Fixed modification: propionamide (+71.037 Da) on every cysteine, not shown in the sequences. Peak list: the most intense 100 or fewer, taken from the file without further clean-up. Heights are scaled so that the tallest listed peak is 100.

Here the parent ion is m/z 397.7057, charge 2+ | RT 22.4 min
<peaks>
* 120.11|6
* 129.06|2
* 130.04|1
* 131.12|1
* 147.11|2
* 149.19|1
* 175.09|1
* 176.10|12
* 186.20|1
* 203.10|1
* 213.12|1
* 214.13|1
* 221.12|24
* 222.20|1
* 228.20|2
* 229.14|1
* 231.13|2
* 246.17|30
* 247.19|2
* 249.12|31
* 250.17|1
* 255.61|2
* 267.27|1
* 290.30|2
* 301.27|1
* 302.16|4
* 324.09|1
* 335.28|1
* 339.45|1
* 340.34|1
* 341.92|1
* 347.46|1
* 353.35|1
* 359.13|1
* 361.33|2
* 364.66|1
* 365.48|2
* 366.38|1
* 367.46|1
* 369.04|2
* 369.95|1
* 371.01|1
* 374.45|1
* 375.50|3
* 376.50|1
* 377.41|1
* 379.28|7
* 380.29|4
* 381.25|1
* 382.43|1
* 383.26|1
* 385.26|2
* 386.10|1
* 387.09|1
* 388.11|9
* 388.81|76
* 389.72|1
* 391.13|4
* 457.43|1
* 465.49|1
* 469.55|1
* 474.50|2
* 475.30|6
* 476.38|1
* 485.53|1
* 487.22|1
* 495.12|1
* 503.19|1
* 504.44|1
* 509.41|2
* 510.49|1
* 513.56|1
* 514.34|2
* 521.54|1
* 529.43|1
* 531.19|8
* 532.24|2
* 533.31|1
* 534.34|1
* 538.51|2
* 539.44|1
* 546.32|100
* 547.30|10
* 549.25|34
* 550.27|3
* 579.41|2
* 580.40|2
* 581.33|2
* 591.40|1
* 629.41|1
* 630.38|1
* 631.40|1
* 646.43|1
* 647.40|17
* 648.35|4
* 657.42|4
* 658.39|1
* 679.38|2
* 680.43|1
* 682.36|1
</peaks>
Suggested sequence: FTANDVK
Certainty: confident
Modified residues: none
Elemental formula: C35H55N9O12
Calculated monoisotopic mass: 793.3970 Da
Cleavages seen: 5 of 6
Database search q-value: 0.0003
Fragment matches: 546.32 is y5+, 388.81 is precursor-H2O++, 549.25 is b5+, 249.12 is b2+, 246.17 is y2+, 221.12 is a2+, 647.40 is y6+, 547.30 is y5+ M+1, 531.19 is b5-H2O+, 475.30 is y4+, 302.16 is b3-H2O+, 648.35 is b6+, 550.27 is b5+ M+1, 129.06 is y1-H2O+, 147.11 is y1+, 228.20 is y2-H2O+, 476.38 is y4+ M+1

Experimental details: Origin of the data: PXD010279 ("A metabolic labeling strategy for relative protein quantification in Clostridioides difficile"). Organism of origin: Clostridioides difficile 630. The sample: strain: 630Δerm; material: cells; extract: cytosolic protein fraction; medium: brain heart infusion (BHI) complex medium; time: late exponential phase; internal standard: 15N-labelled cells grown on 15N-CDCM. Proteolysis: trypsin. Spectra were recorded on LTQ Orbitrap Velos using CID fragmentation. Fragment tolerance: 0.5 m/z.